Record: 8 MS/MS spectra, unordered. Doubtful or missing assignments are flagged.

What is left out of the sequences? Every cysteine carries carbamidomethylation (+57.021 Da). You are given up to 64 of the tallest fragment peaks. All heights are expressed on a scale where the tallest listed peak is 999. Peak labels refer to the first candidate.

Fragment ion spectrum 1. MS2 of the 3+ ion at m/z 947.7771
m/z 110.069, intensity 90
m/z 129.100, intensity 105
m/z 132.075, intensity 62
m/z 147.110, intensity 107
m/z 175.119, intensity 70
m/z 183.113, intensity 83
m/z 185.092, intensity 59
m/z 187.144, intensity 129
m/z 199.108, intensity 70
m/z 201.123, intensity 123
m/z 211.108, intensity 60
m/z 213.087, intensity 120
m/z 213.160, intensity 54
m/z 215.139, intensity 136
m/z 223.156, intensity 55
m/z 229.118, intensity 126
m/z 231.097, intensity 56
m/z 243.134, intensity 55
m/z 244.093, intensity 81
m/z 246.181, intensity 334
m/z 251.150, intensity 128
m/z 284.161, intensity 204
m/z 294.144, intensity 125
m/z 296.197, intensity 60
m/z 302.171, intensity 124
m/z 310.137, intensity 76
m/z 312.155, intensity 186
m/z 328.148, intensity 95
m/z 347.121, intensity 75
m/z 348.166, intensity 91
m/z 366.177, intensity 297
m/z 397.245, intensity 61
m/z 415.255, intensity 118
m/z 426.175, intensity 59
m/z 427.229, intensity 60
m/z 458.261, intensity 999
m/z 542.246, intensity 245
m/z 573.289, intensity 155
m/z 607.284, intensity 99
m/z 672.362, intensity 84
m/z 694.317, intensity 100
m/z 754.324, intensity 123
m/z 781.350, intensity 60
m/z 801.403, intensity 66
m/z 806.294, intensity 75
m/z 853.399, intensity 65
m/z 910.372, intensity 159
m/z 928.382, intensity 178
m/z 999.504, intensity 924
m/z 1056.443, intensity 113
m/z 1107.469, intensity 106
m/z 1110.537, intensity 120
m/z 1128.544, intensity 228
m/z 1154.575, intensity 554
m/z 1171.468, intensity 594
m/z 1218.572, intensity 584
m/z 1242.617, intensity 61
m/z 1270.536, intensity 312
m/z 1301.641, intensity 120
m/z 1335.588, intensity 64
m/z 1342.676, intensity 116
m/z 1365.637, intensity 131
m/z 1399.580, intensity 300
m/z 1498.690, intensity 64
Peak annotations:
mz,ion
147.110,y1 +K
246.181,y2 +V
458.261,y4 +PD
573.289,y5 +D
672.362,y6 +V
801.403,y7 +E
999.504,y9 +PT
1128.544,y10 +E
1342.676,y12 +TL
251.150,b2 +HL
366.177,b3 +D
607.284,b6 +PGS
694.317,b7 +S
781.350,b8 +S
928.382,b9 +M[+15.9949]
1056.443,b11 +AG
1171.468,b12 +D
1270.536,b13 +V
1399.580,b14 +E
1110.537,y10-H2O
348.166,b3-H2O
910.372,b9-H2O
1107.469,b12-CH4SO
1335.588,b14-CH4SO
223.156,a2
183.113,internal-VT-H2O
185.092,internal-DP-CO
187.144,internal-TL-CO
199.108,internal-PT
201.123,internal-VT
213.087,internal-DP
215.139,internal-TL
229.118,internal-LD
231.097,internal-TE
243.134,internal-LE
244.093,internal-AGD
312.155,internal-VDP
328.148,internal-EPT
542.246,internal-PTEVD
110.069,immonium H
Assignment: HLDPGSSSM[+15.9949]AGDVEVTLEPTEVDPDVK as its M+1 isotope (prob. 0.99)
Backbone bonds with an ion: 19 of 26
Protein match: Zinc finger and BTB domain-containing protein 40 isoform X1 (LOC118278916, A0A9R0E607)
Protein's organism: Spodoptera frugiperda
Observed mass: 2840.309 Da (M+1 peak)
Order taken from the database: H1-L2, P4-S6, A10-G11, T16-L17, P19-T20, P24-D25

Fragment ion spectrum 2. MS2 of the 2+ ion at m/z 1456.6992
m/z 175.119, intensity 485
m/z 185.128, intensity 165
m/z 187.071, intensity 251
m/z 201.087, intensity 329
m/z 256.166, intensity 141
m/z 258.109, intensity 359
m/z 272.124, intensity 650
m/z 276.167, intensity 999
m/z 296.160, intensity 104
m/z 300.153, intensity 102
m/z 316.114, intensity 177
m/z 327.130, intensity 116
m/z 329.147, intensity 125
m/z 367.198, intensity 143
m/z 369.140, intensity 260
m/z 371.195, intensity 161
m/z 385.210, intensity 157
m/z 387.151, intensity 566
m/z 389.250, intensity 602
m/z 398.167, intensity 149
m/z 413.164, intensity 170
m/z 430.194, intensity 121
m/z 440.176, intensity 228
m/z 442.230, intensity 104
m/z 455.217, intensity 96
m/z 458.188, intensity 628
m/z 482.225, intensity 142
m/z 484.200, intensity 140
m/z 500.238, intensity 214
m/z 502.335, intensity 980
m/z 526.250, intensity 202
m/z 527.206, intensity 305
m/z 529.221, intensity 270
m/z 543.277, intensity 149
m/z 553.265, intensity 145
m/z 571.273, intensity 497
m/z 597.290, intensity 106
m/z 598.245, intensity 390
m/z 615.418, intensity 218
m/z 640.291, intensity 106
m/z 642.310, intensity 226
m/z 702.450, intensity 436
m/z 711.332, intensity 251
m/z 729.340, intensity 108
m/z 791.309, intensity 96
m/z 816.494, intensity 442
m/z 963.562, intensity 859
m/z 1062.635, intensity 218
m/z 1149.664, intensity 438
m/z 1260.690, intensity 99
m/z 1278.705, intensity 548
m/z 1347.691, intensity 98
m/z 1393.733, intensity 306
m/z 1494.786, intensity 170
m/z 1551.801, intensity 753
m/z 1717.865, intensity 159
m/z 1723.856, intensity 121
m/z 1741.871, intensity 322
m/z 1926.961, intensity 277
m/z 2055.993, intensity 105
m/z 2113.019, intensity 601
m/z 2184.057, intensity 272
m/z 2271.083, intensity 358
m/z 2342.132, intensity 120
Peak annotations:
mz,ion
175.119,y1 +R
276.167,y2 +T
389.250,y3 +I
502.335,y4 +L
615.418,y5 +I
702.450,y6 +S
816.494,y7 +N
963.562,y8 +F
1062.635,y9 +V
1149.664,y10 +S
1278.705,y11 +E
1393.733,y12 +D
1494.786,y13 +T
1551.801,y14 +G
1741.871,y15 +W[+3.9949]
1926.961,y17 +GQ
2055.993,y18 +E
2113.019,y19 +G
2184.057,y20 +A
2271.083,y21 +S
2342.132,y22 +A
187.071,b2 +AD
258.109,b3 +A
387.151,b4 +E
458.188,b5 +A
571.273,b6 +L
642.310,b7 +A
729.340,b8 +S
1260.690,y11-H2O
1723.856,y15-H2O
369.140,b4-H2O
440.176,b5-H2O
553.265,b6-H2O
711.332,b8-H2O
430.194,a5
543.277,a6
185.128,internal-AL
201.087,internal-AE
256.166,internal-ALA
272.124,internal-AEA
316.114,internal-DAE
385.210,internal-AEAL
Assignment: ADAEALASAGEGQW[+3.9949]GTDESVFNSILITR (prob. 0.90)
Backbone bonds with an ion: 25 of 27
Observed mass: 2911.384 Da
Order taken from the database: A1-D2, G12-Q13

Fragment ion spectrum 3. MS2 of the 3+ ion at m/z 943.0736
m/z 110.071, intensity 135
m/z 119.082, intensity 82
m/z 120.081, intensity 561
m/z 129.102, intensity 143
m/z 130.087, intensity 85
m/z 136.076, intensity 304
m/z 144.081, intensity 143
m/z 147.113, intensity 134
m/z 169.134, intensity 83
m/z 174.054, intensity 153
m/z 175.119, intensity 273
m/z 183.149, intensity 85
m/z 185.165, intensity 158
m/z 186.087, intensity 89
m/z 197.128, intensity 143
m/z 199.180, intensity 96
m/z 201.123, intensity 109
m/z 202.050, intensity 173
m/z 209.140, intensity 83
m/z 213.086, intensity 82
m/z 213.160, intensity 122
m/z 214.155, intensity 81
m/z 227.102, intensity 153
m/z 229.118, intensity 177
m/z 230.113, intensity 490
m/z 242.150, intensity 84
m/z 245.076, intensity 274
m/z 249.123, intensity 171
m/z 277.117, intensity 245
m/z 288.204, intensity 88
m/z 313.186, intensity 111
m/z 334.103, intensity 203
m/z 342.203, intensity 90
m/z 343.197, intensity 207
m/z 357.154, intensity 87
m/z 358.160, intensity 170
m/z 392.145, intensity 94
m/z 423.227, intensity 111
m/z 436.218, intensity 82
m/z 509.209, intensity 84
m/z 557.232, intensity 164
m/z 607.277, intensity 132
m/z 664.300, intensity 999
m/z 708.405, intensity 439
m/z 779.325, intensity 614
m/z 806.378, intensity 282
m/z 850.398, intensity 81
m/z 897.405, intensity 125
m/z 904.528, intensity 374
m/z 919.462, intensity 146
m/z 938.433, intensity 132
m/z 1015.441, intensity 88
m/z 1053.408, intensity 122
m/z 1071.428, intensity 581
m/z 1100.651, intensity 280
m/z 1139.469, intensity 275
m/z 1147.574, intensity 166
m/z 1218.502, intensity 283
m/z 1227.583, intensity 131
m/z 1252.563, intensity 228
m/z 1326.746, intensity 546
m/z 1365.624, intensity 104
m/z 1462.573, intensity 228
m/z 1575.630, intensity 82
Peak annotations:
mz,ion
175.119,y1 +R
436.218,y4 +SSS
607.277,y6 +GN
664.300,y7 +G
779.325,y8 +D
1071.428,y10 +EY
1218.502,y11 +F
1462.573,y13 +DE
1575.630,y14 +I
334.103,b2 +W[+31.9898]D
1139.469,b10
1252.563,b11 +I
1365.624,b12 +I
1053.408,y10-H2O
186.087,internal-GQ
201.123,internal-SI
213.086,internal-DP
229.118,internal-ID
245.076,internal-DE
249.123,internal-EF-CO
277.117,internal-EF
342.203,internal-IID
358.160,internal-IDE
392.145,internal-DEF
110.071,immonium H
120.081,immonium F
136.076,immonium Y
Assignment: W[+31.9898]DPSIGHGQEIIDEFEYDGGNSSSR (prob. 0.40); else other (prob. 0.60)
Observed mass: 2826.199 Da

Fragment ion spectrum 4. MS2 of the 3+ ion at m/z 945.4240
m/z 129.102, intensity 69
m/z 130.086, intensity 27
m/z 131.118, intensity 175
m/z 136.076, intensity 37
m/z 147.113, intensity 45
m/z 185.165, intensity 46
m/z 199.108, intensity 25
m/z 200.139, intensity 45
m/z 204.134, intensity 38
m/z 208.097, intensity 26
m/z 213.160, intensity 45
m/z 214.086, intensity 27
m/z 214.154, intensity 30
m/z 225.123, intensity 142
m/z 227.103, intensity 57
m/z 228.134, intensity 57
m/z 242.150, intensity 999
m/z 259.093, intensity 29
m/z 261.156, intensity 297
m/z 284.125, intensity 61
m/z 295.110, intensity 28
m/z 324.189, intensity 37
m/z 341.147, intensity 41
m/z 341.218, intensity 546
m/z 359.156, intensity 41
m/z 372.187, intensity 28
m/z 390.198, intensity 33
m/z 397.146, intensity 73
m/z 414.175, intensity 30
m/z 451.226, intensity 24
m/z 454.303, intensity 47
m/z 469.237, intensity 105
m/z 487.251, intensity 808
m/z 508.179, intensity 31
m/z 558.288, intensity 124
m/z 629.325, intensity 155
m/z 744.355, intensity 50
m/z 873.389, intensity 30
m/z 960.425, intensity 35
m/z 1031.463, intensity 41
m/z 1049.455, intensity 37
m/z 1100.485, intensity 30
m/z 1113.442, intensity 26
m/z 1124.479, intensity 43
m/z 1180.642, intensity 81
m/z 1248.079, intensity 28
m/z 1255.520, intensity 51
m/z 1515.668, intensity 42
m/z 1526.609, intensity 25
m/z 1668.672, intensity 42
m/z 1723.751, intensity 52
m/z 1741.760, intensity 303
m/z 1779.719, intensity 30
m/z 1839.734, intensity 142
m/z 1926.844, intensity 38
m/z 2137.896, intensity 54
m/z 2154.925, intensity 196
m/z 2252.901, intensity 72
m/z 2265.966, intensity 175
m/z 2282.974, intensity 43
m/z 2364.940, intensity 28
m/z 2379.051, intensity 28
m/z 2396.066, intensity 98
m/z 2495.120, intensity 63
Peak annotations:
mz,ion
147.113,y1 +K
204.134,y2 +G
261.156,y3 +G
390.198,y4 +E
487.251,y5 +P
558.288,y6 +A
629.325,y7 +A
744.355,y8 +D
873.389,y9 +E
960.425,y10 +S
1031.463,y11 +A
1526.609,y15
1839.734,y18 +PES
2252.901,y23
242.150,b2 +IQ
341.218,b3 +V
454.303,b4 +L
129.102,y1-H2O
130.086,y1-NH3
372.187,y4-H2O
469.237,y5-H2O
1100.485,y12-H3PO4
1515.668,y16-H3PO4
1741.760,y18-H3PO4
1926.844,y20-H3PO4
1049.455,y22-H3PO4++
2154.925,y23-H3PO4
2282.974,y24-H3PO4
2396.066,y25-H3PO4
2495.120,y26-H3PO4
1248.079,y26-H3PO4++
225.123,b2-NH3
324.189,b3-NH3
214.154,a2
185.165,internal-VL-CO
199.108,internal-PE-CO
200.139,internal-QV-CO
213.160,internal-VL
227.103,internal-PE
228.134,internal-QV
284.125,internal-PEG
341.147,internal-PEGG
Assignment: IQVLQGGNGQPESGRDS[+79.9663]ASEDAAPEGGK (prob. 0.90); else IQVLQGGNGQPES[+79.9663]GRDSASEDAAPEGGK (prob. 0.05)
The fragments leave the site open.
Backbone bonds with an ion: 17 of 27
Protein match: Protein CDV3 homolog (LOC118279945, A0A2H1W611)
Protein's organism: Spodoptera frugiperda
Observed mass: 2833.250 Da
Order taken from the database: I1-Q2, G6-Q10, P11-S13, G14-S17

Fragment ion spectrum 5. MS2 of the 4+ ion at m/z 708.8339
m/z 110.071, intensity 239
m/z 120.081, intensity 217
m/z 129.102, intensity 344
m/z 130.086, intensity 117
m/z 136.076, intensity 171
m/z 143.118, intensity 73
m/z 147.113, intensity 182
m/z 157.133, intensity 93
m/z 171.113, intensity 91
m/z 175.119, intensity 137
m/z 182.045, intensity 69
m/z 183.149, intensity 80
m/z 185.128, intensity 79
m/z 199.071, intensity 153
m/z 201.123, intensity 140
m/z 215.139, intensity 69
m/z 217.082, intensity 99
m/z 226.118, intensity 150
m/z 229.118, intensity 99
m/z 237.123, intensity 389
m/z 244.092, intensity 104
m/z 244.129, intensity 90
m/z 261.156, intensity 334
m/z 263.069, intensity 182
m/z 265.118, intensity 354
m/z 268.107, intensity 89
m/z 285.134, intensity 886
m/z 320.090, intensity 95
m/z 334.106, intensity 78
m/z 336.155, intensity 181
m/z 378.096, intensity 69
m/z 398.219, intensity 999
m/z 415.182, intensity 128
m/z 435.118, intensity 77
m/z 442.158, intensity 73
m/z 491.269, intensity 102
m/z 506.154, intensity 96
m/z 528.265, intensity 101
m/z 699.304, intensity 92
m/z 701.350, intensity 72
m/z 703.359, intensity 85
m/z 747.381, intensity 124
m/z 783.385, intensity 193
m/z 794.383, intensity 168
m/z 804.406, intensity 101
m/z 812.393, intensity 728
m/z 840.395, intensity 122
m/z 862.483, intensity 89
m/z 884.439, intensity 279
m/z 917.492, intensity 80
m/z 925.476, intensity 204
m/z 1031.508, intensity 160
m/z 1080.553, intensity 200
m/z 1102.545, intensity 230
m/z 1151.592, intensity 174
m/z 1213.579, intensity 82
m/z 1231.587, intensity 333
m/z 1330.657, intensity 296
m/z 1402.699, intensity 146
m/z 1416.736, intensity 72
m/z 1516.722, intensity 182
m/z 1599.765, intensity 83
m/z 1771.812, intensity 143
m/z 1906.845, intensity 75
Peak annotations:
mz,ion
147.113,y1 +K
261.156,y2 +N
491.269,y4 +VM
747.381,y6 +QQ
884.439,y7 +H
1031.508,y8 +F
1102.545,y9 +A
1231.587,y10 +E
1330.657,y11 +V
701.350,y12++ +A
1516.722,y13 +D
1906.845,y17
285.134,b2 +FH
398.219,b3 +I
812.393,b7
925.476,b8 +L
129.102,y1-H2O
130.086,y1-NH3
244.129,y2-NH3
1213.579,y10-H2O
1599.765,y14-CH4SO
1771.812,y16-CH4SO
794.383,b7-H2O
143.118,internal-AV-CO
157.133,internal-LA-CO
171.113,internal-AV
185.128,internal-LA
199.071,internal-SE-H2O
201.123,internal-VE-CO
217.082,internal-SE
229.118,internal-VE
244.092,internal-AGD
263.069,internal-DM[+15.9949]
320.090,internal-GDM[+15.9949]
334.106,internal-M[+15.9949]DA
378.096,internal-DM[+15.9949]D
415.182,internal-PTSE
435.118,internal-GDM[+15.9949]D
528.265,internal-PTSEL
110.071,immonium H
120.081,immonium F
Assignment: FHIPTSELAGDM[+15.9949]DAVEAFHQQVMNK as its M+1 isotope (prob. 0.99)
Backbone bonds with an ion: 15 of 24
Observed mass: 2831.306 Da (M+1 peak)
Order taken from the database: F1-H2, P4-E7, A9-M12, V22-M23

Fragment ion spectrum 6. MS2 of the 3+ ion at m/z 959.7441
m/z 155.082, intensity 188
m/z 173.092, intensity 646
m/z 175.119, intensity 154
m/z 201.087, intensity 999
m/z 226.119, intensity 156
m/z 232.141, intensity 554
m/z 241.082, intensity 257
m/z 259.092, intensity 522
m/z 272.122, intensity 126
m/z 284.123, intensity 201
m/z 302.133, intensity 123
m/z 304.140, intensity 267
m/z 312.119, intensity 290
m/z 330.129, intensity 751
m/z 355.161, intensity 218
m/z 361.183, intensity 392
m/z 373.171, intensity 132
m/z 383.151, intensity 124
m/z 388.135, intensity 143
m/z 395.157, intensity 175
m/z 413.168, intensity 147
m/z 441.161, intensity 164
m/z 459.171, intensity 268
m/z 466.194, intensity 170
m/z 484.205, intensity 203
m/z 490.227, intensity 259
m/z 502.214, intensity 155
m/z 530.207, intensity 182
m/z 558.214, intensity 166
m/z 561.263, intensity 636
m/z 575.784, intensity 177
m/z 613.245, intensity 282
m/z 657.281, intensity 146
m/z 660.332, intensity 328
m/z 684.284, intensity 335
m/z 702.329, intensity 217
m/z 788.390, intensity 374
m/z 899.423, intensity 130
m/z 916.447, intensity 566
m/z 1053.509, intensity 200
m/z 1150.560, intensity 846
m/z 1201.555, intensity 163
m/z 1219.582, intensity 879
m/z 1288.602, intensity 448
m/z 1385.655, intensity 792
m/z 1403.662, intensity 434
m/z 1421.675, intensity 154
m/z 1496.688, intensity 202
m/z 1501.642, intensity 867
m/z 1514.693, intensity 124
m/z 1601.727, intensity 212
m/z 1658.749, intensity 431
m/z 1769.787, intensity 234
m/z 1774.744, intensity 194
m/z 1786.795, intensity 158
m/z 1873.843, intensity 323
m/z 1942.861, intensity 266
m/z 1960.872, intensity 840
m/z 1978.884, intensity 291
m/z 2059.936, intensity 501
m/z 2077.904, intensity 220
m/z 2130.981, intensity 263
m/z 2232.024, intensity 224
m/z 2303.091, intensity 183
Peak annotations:
mz,ion
175.119,y1 +R
232.141,y2 +G
361.183,y3 +E
490.227,y4 +E
561.263,y5 +A
660.332,y6 +V
788.390,y7 +Q
916.447,y8 +Q
1053.509,y9 +H
1150.560,y10 +P
575.784,y10++
1501.642,y13 +PSS[+79.9663]
1774.744,y16 +GSE
201.087,b2 +AE
330.129,b3 +E
459.171,b4 +E
530.207,b5 +A
899.423,y8-NH3
1219.582,y11-H3PO4
1403.662,y13-H3PO4
1978.884,y19-H3PO4
312.119,b3-H2O
441.161,b4-H2O
613.245,b6-H2O
684.284,b7-H2O
173.092,a2
302.133,a3
502.214,a5
241.082,internal-EE-H2O
259.092,internal-EE
373.171,internal-EATA
388.135,internal-EEE
Assignment: AEEEATAVSSQGSEPSS[+79.9663]PHQQVAEEGR (prob. 0.95)
Backbone bonds with an ion: 16 of 26
Protein match: Nucleoprotein TPR (LOC118272707, A0A9R0D9F8)
Protein's organism: Spodoptera frugiperda
Observed mass: 2876.210 Da
Order taken from the database: A1-E2, T6-Q11, G12-E14, P15-S17

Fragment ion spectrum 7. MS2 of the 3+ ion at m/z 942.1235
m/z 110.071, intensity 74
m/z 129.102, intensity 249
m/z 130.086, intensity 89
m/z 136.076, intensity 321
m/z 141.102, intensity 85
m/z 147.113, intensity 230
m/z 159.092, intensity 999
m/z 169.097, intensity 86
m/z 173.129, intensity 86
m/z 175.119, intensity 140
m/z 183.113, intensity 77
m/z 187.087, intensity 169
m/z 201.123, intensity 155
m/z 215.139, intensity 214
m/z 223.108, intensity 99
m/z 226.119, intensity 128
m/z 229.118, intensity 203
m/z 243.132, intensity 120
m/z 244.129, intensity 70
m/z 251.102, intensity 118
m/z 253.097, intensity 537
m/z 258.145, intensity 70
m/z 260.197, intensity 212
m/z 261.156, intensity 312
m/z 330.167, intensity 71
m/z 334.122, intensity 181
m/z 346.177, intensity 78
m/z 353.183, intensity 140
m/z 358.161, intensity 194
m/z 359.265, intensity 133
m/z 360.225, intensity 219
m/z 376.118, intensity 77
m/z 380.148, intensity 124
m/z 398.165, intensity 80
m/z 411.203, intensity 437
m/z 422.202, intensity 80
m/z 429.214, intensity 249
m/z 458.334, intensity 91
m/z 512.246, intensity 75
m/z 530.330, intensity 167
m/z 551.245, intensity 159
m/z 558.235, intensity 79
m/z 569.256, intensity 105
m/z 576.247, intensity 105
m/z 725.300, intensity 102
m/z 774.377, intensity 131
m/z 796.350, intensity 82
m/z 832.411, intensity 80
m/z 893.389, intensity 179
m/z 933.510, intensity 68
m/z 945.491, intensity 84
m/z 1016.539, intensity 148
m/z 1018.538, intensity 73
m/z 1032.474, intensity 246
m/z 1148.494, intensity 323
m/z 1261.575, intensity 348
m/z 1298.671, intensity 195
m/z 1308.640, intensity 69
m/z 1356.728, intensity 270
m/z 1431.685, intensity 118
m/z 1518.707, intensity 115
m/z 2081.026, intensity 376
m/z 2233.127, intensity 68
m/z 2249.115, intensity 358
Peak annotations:
mz,ion
147.113,y1 +K
261.156,y2 +N
360.225,y3 +V
530.330,y5 +GI
1018.538,y9
1356.728,y12 +PQI
2081.026,y18
2249.115,y20 +PA
243.132,b2 +EI
429.214,b3 +W
576.247,b4 +M[+15.9949]
129.102,y1-H2O
130.086,y1-NH3
244.129,y2-NH3
411.203,b3-H2O
558.235,b4-H2O
215.139,a2
725.300,internal-PTW[+31.9898]GNH
110.071,immonium H
159.092,immonium W
Assignment: EIWM[+15.9949]PAPTW[+31.9898]GNHPQICNTLGIVNK (prob. 0.35); else other (prob. 0.65)
Observed mass: 2823.349 Da

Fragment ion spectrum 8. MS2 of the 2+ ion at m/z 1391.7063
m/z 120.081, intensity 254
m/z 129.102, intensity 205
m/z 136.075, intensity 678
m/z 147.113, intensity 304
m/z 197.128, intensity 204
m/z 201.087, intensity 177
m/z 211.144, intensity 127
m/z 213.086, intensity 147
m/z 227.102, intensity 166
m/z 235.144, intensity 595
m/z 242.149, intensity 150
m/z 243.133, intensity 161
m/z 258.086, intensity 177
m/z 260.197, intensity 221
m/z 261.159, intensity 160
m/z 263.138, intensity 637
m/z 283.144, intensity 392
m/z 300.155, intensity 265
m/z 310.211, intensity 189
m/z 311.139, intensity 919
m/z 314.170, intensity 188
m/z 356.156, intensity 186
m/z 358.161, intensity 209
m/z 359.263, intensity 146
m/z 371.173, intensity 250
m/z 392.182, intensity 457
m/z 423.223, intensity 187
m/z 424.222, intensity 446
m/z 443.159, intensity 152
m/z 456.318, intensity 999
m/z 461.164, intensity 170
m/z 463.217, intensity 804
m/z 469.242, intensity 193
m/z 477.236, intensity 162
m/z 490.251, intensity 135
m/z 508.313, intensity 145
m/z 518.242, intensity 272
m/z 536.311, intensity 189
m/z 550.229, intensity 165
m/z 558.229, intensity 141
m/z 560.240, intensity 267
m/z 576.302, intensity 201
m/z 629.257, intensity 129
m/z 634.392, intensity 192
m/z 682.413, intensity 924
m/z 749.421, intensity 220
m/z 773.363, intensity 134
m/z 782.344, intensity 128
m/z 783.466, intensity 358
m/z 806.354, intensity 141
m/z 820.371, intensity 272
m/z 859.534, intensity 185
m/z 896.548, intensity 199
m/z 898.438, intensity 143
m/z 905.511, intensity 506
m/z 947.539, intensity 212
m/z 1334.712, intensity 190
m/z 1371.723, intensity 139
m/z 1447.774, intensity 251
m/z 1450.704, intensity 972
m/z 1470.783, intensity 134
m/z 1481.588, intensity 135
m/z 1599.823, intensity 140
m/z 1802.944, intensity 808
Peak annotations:
mz,ion
147.113,y1 +K
260.197,y2 +L
359.263,y3 +V
456.318,y4 +P
682.413,y6 +PE
783.466,y7 +T
896.548,y8 +L
1371.723,y12
1470.783,y13 +V
1599.823,y14 +E
311.139,b2 +YF
424.222,b3 +I
129.102,y1-H2O
283.144,a2
310.211,internal-PVL
423.223,internal-PEPV
536.311,internal-PEPVL
120.081,immonium F
136.075,immonium Y
Assignment: YFILQEQM[+15.9949]LEVDCSILTPEPVLK as its M+1 isotope (prob. 0.95)
Backbone bonds with an ion: 12 of 22
Observed mass: 2781.398 Da (M+1 peak)
Order taken from the database: Y1-F2, L4-L9, D12-I15, P18-E19

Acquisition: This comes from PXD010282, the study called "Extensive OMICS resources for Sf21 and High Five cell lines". Organisms in this study: Spodoptera frugiperda and Trichoplusia ni. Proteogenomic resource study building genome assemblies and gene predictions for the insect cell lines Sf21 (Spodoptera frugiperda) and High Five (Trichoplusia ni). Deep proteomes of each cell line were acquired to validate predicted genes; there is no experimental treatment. The enzyme used for digestion was trypsin. Fragment m/z values are singly charged equivalents where a charge could be assigned, and as recorded otherwise.